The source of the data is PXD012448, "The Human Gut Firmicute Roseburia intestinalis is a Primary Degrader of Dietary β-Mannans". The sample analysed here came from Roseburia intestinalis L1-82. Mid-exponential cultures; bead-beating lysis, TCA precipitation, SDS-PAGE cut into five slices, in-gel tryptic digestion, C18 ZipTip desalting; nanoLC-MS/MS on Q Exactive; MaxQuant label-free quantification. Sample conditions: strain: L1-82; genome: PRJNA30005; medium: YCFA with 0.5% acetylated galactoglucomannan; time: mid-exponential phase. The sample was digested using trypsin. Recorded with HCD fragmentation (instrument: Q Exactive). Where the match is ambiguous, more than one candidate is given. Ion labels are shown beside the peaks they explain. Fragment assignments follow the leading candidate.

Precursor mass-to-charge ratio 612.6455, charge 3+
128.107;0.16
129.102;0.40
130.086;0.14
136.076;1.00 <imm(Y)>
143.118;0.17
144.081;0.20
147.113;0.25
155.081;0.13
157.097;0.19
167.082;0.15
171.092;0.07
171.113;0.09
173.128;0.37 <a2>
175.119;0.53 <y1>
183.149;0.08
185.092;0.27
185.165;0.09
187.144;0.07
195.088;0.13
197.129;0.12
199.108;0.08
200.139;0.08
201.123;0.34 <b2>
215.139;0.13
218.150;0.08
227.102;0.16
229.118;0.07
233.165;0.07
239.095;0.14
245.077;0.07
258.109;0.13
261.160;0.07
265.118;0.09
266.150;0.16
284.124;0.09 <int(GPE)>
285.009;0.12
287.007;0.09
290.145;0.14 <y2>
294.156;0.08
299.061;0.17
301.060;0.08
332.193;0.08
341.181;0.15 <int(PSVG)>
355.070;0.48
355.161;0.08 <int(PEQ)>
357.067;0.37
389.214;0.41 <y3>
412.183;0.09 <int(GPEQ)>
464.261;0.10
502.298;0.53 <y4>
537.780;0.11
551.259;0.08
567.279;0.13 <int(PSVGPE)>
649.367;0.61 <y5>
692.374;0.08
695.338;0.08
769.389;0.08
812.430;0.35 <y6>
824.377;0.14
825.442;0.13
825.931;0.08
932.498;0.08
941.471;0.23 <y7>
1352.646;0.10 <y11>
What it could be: {"VTPSVGPEQEYFIVDR": "high, 99%"}
Modifications: none
Chemical formula: C83H126N20O27
Precursor mass error: +2.5 ppm
Explained intensity: 44%
Bonds covered: 9 of 15